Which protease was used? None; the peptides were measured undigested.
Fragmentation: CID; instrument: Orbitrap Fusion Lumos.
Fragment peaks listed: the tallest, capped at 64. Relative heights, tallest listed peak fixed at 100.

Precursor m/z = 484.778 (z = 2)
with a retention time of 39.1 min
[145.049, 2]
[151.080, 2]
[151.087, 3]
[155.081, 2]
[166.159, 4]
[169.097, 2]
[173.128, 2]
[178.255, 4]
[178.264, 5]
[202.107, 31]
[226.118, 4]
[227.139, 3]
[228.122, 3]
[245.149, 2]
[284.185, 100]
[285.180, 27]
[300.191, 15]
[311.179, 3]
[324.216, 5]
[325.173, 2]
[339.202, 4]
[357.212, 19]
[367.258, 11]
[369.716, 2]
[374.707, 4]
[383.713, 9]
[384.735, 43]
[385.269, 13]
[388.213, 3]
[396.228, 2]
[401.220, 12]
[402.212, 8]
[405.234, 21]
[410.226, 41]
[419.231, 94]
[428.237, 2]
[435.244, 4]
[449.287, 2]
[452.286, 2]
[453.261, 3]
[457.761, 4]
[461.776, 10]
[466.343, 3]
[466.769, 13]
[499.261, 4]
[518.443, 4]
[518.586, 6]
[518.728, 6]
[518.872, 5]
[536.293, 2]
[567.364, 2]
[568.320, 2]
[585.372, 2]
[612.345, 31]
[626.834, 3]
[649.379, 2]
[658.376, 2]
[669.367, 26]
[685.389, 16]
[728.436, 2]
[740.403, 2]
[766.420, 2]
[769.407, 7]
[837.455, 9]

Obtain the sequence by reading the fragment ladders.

Precursor at m/z 484.778 and 2+, hence neutral mass 967.541 Da.

y-ion ladder, read starting at the C-terminus, from H2O plus a proton (19.018):
y 300.191: +281.173 = a gap that this step does not resolve
y 357.212: +57.021 = G
y 658.376: +301.164 = a gap that this step does not resolve
Beyond the last y ion, up to the whole peptide (MH+): 310.17 = a gap that this step does not resolve

b series | from N-terminus | start H+ (1.007):
b2 155.081: +154.074 = maybe G + P; order not shown
b3 311.179: +156.098 = R
b5 499.261: +188.082 = maybe S + T; order not shown
b6 612.345: +113.084 = L/I
b7 669.367: +57.022 = G
b8 766.420: +97.053 = P
b9 837.455: +71.035 = A
Last b ion to whole peptide (MH+, less water): 113.08 = L/I

Combined: [154.074]R[188.082]LGPAL. These steps give only the mass of each gap. L stands for leucine or isoleucine, which have the same mass.

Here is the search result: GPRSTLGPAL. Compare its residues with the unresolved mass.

- GP: calculated 154.074, observed 154.074
- ST: calculated 188.080, observed 188.082
Peptide mass: 967.545 Da (calculated).

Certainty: confident, 99%
Peak labels:
b9^2 419.231
b9-18^2 410.226
b6 612.345
b7 669.367
y4 357.212
y3 300.191
b8^2 383.713
b9 837.455
y4-18 339.202
internal-GPA 226.118
b5 499.261
b8-18^2 374.707
b3 311.179
b8 766.420
y7 658.376
b2 155.081